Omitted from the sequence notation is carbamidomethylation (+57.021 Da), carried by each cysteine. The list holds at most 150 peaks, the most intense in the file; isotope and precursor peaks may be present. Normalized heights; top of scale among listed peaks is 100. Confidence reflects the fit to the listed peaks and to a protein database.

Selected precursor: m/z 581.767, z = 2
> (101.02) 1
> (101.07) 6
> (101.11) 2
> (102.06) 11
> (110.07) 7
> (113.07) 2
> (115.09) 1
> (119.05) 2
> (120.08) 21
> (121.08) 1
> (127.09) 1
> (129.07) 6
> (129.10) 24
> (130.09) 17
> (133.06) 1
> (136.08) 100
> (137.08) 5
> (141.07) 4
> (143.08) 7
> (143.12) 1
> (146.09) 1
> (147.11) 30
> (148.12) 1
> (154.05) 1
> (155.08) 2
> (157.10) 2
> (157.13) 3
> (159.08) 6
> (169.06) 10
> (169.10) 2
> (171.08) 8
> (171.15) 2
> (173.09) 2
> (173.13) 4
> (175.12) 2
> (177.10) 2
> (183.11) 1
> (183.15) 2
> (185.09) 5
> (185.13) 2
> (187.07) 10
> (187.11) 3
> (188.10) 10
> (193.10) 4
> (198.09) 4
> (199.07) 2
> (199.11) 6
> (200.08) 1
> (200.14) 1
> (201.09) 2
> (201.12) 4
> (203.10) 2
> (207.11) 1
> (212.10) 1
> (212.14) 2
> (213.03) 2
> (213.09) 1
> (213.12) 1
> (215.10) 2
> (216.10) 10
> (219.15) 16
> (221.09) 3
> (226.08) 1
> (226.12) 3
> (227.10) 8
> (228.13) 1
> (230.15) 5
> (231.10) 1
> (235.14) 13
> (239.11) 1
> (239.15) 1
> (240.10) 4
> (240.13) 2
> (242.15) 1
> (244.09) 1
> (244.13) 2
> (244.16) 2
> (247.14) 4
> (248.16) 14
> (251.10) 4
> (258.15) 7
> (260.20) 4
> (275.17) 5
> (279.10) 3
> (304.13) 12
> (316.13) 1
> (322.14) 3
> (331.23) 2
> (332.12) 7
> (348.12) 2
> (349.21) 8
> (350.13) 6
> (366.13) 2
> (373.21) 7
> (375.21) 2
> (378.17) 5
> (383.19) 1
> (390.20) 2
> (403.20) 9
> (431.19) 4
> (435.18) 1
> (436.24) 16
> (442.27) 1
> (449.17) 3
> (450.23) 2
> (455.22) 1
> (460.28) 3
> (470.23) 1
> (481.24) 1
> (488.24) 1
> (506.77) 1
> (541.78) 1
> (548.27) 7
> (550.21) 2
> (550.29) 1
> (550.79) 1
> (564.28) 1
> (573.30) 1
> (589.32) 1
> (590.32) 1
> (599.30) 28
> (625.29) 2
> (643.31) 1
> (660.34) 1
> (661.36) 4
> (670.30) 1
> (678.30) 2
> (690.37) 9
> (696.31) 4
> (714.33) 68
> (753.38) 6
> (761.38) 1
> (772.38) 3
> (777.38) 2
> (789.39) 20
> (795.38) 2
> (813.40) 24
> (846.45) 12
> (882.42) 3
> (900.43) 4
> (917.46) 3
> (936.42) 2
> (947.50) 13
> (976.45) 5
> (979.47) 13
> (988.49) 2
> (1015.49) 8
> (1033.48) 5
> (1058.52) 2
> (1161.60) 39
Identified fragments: 101.11 is immonium K | 102.06 is a1 | 129.10 is y1-H2O | 130.09 is y1-NH3 | 136.08 is immonium Y | 137.08 is immonium Y M+1 | 147.11 is y1 | 148.12 is y1 M+1 | 159.08 is a2 | 169.06 is b2-H2O | 185.09 is TT-H2O internal | 187.07 is b2 | 187.11 is VD-CO internal | 193.10 is GY-CO internal | 203.10 is TT internal | 215.10 is VD internal | 221.09 is GY internal | 230.15 is y2-H2O | 248.16 is y2 | 251.10 is YS internal | 279.10 is DY internal | 322.14 is a3 | 332.12 is b3-H2O | 348.12 is DYS-H2O internal | 349.21 is y3 | 350.13 is b3 | 366.13 is DYS internal | 378.17 is YVD internal | 431.19 is b4-H2O | 436.24 is y4 | 599.30 is y5 | 696.31 is y6-H2O | 714.33 is y6 | 795.38 is y7-H2O | 813.40 is y7 | 976.45 is y8 | 1033.48 is y9
Ranking:
1) EGYVDYSTTK (99%)
Modifications: none
Formula: C51H75N11O20
Intensity explained: 50%
From protein: H/ACA ribonucleoprotein complex subunit DKC1 (dkc1, F1Q749)
Location: 409-418
Measured neutral mass: 1161.519 Da
Order not fixed by the main ion series: none

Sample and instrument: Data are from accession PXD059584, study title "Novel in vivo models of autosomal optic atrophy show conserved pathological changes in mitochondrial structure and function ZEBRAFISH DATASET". Sample origin: Danio rerio. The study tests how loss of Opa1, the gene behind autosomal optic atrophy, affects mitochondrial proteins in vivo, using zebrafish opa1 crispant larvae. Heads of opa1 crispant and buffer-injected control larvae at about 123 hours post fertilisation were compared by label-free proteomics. Sample conditions: material: larval heads. Proteolytic enzyme: trypsin. Note that the instrument was Q Exactive. Charge deconvolution was applied to those fragments whose charge was readable.